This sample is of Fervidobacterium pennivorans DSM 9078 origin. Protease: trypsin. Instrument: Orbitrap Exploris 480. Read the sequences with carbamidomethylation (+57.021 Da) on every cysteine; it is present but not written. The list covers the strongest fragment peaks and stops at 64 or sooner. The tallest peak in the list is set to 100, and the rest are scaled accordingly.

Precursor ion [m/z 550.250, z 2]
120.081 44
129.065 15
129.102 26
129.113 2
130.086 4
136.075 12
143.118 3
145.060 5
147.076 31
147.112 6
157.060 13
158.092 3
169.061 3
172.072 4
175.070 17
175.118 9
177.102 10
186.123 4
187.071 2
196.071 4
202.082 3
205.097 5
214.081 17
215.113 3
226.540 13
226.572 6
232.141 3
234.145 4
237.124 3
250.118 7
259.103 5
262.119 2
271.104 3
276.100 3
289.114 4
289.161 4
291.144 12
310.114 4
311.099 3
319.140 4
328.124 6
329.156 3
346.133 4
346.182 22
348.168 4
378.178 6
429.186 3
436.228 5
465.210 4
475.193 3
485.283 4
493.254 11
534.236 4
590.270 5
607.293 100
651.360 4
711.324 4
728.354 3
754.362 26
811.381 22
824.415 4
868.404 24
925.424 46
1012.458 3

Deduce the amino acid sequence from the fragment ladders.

Neutral mass 1098.485 Da (precursor m/z 550.250, 2+).

Beginning at water plus a proton (19.018), read the y ions from the C-terminus:
y1 175.118: +156.100 = R
y2 232.141: +57.023 = G
y3 289.161: +57.020 = G
y4 346.182: +57.021 = G
y5 493.254: +147.072 = F
y? 607.293: +114.039 = tentatively N, or G + G
y? 754.362: +147.069 = F
y? 811.381: +57.019 = G
y? 868.404: +57.023 = G
y? 925.424: +57.020 = G
y? 1012.458: +87.034 = S
Step from the final y ion to the whole peptide (MH+): 87.03 = S

The b-ion series, read from the N-terminus, with a start of 1.007 (one proton):
b2 175.070: +174.063 = tentatively S + S
b? 289.114: +114.044 = tentatively N, or G + G
b? 346.133: +57.019 = G

Putting the steps together: SSGGGF<gap 114.039>FGGGR. This is not a full sequence.

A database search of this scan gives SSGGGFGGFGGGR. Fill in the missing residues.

- GG: calculated 114.043, observed 114.039
Whole peptide: calculated 1098.484 Da, measured 1098.485.

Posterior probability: 0.99
Peak annotations:
  175.118 y1 +R
  232.141 y2 +G
  289.161 y3 +G
  346.182 y4 +G
  493.254 y5 +F
  607.293 y7 +GG
  754.362 y8 +F
  811.381 y9 +G
  868.404 y10 +G
  925.424 y11 +G
  1012.458 y12 +S
  175.070 b2 +SS
  289.114 b4 +GG
  346.133 b5 +G
  158.092 y1-NH3
  215.113 y2-NH3
  329.156 y4-NH3
  590.270 y7-NH3
  157.060 b2-H2O
  214.081 b3-H2O
  271.104 b4-H2O
  328.124 b5-H2O
  475.193 b6-H2O
  147.076 a2
  145.060 int. SG
  172.072 int. GGG
  177.102 int. GF-CO
  202.082 int. SGG
  205.097 int. GF
  259.103 int. SGGG
  262.119 int. GGF
  319.140 int. GGGF
  120.081 immonium F
  129.113 immonium R